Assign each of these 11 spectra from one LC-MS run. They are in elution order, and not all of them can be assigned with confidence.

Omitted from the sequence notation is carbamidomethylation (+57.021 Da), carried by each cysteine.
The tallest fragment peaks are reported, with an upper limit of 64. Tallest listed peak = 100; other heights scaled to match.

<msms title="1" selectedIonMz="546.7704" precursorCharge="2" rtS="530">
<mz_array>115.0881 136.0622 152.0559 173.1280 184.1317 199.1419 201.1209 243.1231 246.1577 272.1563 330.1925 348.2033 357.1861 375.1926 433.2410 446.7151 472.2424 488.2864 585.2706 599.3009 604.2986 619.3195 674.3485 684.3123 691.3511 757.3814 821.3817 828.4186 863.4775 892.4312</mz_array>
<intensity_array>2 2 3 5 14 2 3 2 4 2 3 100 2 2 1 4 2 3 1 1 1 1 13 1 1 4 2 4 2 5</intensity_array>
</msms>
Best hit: SLAM[Oxidation]GELEAR, probability 99%
Explained intensity: 28% | Stretches of unproven order: S1-L2, G5-E6, A9-R10
Peak identities: 173.13 a2 | 201.12 b2 | 246.16 y2 | 272.16 b3 | 357.19 y3-H2O | 375.19 y3 | 446.72 y8++ | 488.29 y4 | 674.35 y6 | 757.38 y7-CH4SO | 821.38 y7 | 828.42 y8-CH4SO | 892.43 y8

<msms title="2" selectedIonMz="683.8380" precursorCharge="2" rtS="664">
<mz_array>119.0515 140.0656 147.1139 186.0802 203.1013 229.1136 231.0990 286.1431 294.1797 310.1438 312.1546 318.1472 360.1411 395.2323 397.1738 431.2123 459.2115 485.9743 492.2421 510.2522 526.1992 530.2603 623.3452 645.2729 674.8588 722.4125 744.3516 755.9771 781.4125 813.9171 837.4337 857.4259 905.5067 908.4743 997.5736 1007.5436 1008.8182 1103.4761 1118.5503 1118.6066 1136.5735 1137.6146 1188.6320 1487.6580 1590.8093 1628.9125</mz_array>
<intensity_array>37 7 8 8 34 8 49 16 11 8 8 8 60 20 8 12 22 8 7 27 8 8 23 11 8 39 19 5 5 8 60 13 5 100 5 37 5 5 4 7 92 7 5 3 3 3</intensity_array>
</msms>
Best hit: TEEVADVLDTFK, probability 99%
Explained intensity: 77% | Stretches of unproven order: T1-E2
Peak identities: 147.11 y1 | 203.10 a2 | 231.10 b2 | 286.14 int(VAD) | 294.18 y2 | 360.14 b3 | 395.23 y3 | 431.21 a4 | 459.21 b4 | 492.24 y4-H2O | 510.25 y4 | 623.35 y5 | 645.27 b6 | 722.41 y6 | 744.35 b7 | 837.43 y7 | 857.43 b8 | 908.47 y8 | 1007.54 y9 | 1136.57 y10

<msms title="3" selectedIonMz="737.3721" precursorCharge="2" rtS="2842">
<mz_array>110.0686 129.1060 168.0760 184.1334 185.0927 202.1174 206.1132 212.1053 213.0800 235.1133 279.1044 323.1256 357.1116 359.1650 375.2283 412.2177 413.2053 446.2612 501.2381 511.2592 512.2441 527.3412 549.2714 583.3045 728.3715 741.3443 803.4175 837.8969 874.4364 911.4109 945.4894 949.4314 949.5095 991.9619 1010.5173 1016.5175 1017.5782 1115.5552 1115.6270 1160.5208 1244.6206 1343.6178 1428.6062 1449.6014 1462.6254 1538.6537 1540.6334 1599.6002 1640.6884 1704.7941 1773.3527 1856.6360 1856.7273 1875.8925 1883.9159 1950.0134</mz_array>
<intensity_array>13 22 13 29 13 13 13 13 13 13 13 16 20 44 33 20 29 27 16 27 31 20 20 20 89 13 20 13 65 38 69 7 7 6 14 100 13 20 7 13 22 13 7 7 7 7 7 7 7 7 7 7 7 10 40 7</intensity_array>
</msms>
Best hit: QTEVAAAEEVAVEK, probability 99%
Explained intensity: 47% | Stretches of unproven order: Q1-T2, E3-V4, E8-V10, V12-K14
Peak identities: 202.12 a2 | 212.11 b2-H2O | 375.23 y3 | 446.26 y4 | 511.26 b5-H2O | 512.24 b5-NH3 | 728.37 precursor-H2O++ | 803.42 y7 | 874.44 y8 | 911.41 b9-H2O | 945.49 y9 | 1016.52 y10 | 1244.62 y12

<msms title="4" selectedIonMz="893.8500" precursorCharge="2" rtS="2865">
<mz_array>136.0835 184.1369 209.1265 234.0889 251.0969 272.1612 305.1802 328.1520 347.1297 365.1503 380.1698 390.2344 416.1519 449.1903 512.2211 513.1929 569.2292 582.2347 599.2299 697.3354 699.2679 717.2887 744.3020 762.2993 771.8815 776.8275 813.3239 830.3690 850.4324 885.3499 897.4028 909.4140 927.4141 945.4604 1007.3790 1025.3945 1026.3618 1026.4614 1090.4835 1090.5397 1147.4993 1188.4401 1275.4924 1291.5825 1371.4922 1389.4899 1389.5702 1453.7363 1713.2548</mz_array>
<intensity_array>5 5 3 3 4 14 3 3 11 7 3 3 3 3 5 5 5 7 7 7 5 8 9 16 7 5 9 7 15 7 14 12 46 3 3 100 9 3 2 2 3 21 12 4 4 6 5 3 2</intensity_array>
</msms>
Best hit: FSYNSYPDSAESS[Phospho]PR, probability 65%; or FSYNSYPDSAES[Phospho]SPR, probability 15%; or FSYNSYPDS[Phospho]AESSPR, probability 5%
Same sequence; the site is what is uncertain.
Peak identities, assuming the first: 512.22 b4 | 513.19 y9++ | 744.30 b6-H2O | 762.30 b6 | 813.32 y7 | 830.37 y8-H3PO4 | 885.35 precursor-NH3++ | 927.41 y9-H3PO4 | 1007.38 y9-H2O | 1025.39 y9 | 1090.48 y10-H3PO4 | 1188.44 y10 | 1275.49 y11

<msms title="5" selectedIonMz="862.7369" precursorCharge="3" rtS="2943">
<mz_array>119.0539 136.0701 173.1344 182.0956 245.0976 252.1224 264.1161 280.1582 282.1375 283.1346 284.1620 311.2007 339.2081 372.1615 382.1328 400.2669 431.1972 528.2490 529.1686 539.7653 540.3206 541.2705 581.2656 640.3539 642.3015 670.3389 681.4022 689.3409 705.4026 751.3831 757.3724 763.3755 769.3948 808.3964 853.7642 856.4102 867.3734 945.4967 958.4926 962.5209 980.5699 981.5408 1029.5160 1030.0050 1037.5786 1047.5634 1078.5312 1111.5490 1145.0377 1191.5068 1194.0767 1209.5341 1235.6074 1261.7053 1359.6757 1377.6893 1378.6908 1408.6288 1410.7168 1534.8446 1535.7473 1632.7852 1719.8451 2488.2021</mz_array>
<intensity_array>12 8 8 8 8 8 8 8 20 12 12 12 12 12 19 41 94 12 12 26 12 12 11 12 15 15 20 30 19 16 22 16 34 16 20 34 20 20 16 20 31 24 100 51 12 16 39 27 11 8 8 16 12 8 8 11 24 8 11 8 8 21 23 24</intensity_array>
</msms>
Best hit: S[Phospho]LTM[Oxidation]PAAVSPGTPTTPTTPTT[Phospho]PRK, probability 75%; or SLT[Phospho]M[Oxidation]PAAVSPGTPTTPTTPTT[Phospho]PRK, probability 5%; or S[Phospho]LTM[Oxidation]PAAVSPGTPTTPTTPT[Phospho]TPRK, probability 5%; or none of these, probability 15%
Same sequence; the site is what is uncertain.
Peak identities, assuming the first: 245.10 int(M[Oxidation]P) | 282.14 y4-H2O++ | 284.16 b3-H3PO4 | 382.13 b3 | 400.27 y3 | 431.20 b4-H3PO4 | 528.25 b5-H3PO4 | 529.17 b4 | 539.77 y9++ | 640.35 y12-H3PO4++ | 681.40 y6-H3PO4 | 689.34 y12++ | 769.39 b8-H3PO4 | 808.40 y15-NH3++ | 856.41 b9-H3PO4 | 867.37 b8 | 980.57 y9-H3PO4 | 1029.52 y20++ | 1078.53 y9 | 1111.55 b12-H3PO4 | 1145.04 y22-NH3++ | 1191.51 b12-H2O | 1209.53 b12 | 1359.68 y12-H2O | 1377.69 y12 | 1410.72 b15-H3PO4 | 1534.84 y15-H3PO4 | 1535.75 y14 | 1632.79 y15 | 1719.85 y16

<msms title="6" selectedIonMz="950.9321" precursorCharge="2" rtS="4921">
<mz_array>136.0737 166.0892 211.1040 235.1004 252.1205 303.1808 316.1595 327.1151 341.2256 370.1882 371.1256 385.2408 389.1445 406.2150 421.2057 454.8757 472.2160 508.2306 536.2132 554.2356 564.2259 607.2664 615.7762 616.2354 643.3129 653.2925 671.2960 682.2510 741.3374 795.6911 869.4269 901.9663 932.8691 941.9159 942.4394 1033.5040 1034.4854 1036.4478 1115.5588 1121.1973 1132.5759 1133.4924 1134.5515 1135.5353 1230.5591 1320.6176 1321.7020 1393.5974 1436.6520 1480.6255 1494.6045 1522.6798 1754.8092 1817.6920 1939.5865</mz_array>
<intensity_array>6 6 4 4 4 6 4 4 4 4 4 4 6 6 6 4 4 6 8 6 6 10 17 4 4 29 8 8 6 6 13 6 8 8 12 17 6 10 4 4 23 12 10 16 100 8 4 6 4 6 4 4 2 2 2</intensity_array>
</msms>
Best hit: SSFVSYPPPGSIS[Phospho]PDQR, probability 90%
Explained intensity: 53% | Stretches of unproven order: S1-V4, P9-I12, S13-D15, Q16-R17
Peak identities: 136.07 imm(Y) | 303.18 y2 | 421.21 b4 | 508.23 b5 | 607.27 y11-NH3++ | 615.78 y11++ | 653.29 b6-H2O | 671.30 b6 | 682.25 y5 | 941.92 precursor-H2O++ | 1036.45 y9 | 1132.58 y11-H3PO4 | 1133.49 y10 | 1230.56 y11 | 1393.60 y12 | 1480.63 y13

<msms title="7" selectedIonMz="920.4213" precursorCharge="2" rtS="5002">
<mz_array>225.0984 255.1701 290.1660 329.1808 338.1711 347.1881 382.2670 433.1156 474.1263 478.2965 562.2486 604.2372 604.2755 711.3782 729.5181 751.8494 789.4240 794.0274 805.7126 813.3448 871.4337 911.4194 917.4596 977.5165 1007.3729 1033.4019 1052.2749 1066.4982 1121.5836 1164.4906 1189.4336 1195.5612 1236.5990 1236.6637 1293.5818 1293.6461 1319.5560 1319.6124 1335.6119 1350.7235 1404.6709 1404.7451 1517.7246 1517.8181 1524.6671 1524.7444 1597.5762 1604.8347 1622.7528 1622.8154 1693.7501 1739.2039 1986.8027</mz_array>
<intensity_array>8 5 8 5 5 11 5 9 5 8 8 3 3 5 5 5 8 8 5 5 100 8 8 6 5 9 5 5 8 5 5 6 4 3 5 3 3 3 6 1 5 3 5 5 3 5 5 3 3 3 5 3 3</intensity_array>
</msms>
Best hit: HSLS[Phospho]VDGSSTLESIEAK, probability 95%
Explained intensity: 56% | Stretches of unproven order: H1-S2, S4-V5, G7-S8, S9-T10, E12-I14, E15-A16
Peak identities: 225.10 b2 | 329.18 y3-H2O | 347.19 y3 | 604.24 b5 | 751.85 y14++ | 789.42 y7 | 871.43 precursor-H3PO4++ | 911.42 precursor-H2O++ | 977.52 y9 | 1033.40 b10-H2O | 1066.50 b11-H3PO4 | 1121.58 y11 | 1164.49 b11 | 1195.56 b12-H3PO4 | 1236.60 y12 | 1404.67 y14-H3PO4 | 1524.74 b15-H3PO4 | 1693.75 b16

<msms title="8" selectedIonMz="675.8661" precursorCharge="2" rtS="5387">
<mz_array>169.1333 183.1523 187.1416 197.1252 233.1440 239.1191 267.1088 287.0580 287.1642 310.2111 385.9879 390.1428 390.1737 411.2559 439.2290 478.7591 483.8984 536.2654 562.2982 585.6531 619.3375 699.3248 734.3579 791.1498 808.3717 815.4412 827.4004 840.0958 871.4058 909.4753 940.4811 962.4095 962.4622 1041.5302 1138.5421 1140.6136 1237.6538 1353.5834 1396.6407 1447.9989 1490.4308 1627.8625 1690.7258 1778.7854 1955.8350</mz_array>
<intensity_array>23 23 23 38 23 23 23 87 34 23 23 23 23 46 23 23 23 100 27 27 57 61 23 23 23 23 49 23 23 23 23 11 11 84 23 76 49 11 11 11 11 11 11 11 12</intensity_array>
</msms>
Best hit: LPVTIQYPYEK, probability 99%
Explained intensity: 46% | Protein match: NAD(P)H-quinone oxidoreductase subunit I, chloroplastic (ndhI, P56755) | Organism: Arabidopsis thaliana | Stretches of unproven order: P8-K11
Peak identities: 183.15 a2 | 310.21 b3 | 411.26 b4 | 536.27 y4 | 562.30 y9-NH3++ | 619.34 y10++ | 699.32 y5 | 827.40 y6 | 940.48 y7 | 1041.53 y8 | 1140.61 y9 | 1237.65 y10

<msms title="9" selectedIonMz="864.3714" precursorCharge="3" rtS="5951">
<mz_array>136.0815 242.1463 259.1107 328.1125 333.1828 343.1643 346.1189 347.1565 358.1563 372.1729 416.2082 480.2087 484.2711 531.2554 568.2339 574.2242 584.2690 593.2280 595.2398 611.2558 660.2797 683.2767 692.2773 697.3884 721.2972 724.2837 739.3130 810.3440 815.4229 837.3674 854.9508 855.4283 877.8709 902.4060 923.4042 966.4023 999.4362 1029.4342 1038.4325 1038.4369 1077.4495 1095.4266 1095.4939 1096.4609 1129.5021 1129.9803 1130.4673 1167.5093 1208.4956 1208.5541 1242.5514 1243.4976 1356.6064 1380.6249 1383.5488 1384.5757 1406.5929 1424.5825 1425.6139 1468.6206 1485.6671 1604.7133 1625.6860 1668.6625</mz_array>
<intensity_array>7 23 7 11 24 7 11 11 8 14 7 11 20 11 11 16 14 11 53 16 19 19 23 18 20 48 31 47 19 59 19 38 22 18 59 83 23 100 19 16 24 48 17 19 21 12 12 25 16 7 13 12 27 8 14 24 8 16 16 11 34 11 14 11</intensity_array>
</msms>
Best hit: DHQETQALDETDLEELEDM[Oxidation]GEK, probability 99%
Explained intensity: 49% | Stretches of unproven order: D1-Q6, T11-D12, L13-E14, G20-K22
Peak identities: 333.18 y3 | 480.21 y4 | 593.23 b5-H2O | 595.24 y5 | 660.28 y6-CH4SO | 683.28 b12-H2O++ | 692.28 b12++ | 721.30 b6-H2O | 724.28 y6 | 739.31 b6 | 810.34 b7 | 837.37 y7 | 877.87 b15++ | 902.41 y8-CH4SO | 923.40 b8 | 966.40 y8 | 1038.44 b9 | 1077.45 y9-H2O | 1129.98 b19++ | 1167.51 b10 | 1208.55 y10 | 1383.55 b12 | 1406.59 y12-H2O | 1424.58 y12 | 1625.69 b14 | 1668.66 y14

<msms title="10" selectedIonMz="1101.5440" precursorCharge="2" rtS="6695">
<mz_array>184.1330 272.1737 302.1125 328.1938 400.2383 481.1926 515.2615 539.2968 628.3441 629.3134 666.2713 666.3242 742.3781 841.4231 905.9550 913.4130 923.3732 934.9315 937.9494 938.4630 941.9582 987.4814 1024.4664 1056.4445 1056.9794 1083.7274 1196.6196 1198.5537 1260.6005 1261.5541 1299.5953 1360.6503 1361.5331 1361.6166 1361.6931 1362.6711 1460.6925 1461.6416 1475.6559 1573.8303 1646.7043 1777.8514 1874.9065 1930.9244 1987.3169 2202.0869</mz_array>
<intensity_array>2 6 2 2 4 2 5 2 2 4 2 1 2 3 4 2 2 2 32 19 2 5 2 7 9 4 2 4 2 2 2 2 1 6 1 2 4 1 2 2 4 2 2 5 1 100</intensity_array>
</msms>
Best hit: EVVPGM[Oxidation]IVTGM[Oxidation]EVAEIDGAPR, probability 90%
Explained intensity: 62% | Protein match: Thiamine thiazole synthase, chloroplastic (THI1, Q38814) | Organism: Arabidopsis thaliana | Stretches of unproven order: E1-V2, G5-I7, G10-E15, D17-A19, P20-R21
Peak identities: 272.17 y2 | 515.26 y5 | 628.34 y6 | 742.38 b7 | 905.96 y18-CH4SO++ | 937.95 y18++ | 987.48 y19++ | 1260.60 y12 | 1361.62 y13 | 1460.69 y14 | 1777.85 y17 | 1874.91 y18 | 1930.92 b19 | 2202.09 precursor

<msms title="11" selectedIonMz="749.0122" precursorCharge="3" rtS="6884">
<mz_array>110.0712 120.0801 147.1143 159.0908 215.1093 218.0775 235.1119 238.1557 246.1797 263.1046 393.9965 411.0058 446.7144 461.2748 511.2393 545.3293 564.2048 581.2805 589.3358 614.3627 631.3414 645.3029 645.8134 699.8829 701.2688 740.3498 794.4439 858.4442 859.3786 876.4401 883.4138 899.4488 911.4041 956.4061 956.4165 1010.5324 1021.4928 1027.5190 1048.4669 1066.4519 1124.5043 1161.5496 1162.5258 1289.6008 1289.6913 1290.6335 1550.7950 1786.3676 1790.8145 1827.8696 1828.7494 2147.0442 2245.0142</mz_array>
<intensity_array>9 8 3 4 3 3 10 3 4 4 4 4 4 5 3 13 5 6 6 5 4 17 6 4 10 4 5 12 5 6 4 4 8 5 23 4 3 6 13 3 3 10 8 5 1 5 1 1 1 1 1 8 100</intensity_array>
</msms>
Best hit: FDWDHPLHLQPM[Oxidation]S[Phospho]PTTVK, probability 99%
Explained intensity: 71% | Stretches of unproven order: F1-D2, W3-D4, P6-L7, M12-S13, P14-T16
Peak identities: 110.07 imm(H) | 120.08 imm(F) | 147.11 y1 | 159.09 imm(W) | 235.11 a2 | 246.18 y2 | 263.10 b2 | 545.33 y5 | 564.20 b4 | 581.28 b9++ | 614.36 y6-H3PO4 | 645.30 b10++ | 701.27 b5 | 858.44 y8-H3PO4 | 859.38 y7 | 883.41 a7 | 911.40 b7 | 956.42 y8 | 1048.47 b8 | 1066.45 y9-H2O | 1161.55 b9 | 1289.60 b10 | 2245.01 precursor

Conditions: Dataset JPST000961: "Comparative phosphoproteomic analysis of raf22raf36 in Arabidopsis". Sample from Arabidopsis thaliana. The study examines how the Raf-like kinases Raf36 and Raf22, which act downstream of SnRK2 kinases, shape abscisic acid (ABA) signalling in Arabidopsis. Phosphoproteomes of wild-type and raf22raf36-1 double mutant plants were compared to find proteins phosphorylated downstream of these kinases. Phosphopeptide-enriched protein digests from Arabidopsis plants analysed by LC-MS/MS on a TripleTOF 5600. The peptides result from digestion with trypsin. Tandem mass spectra were obtained on TripleTOF 5600.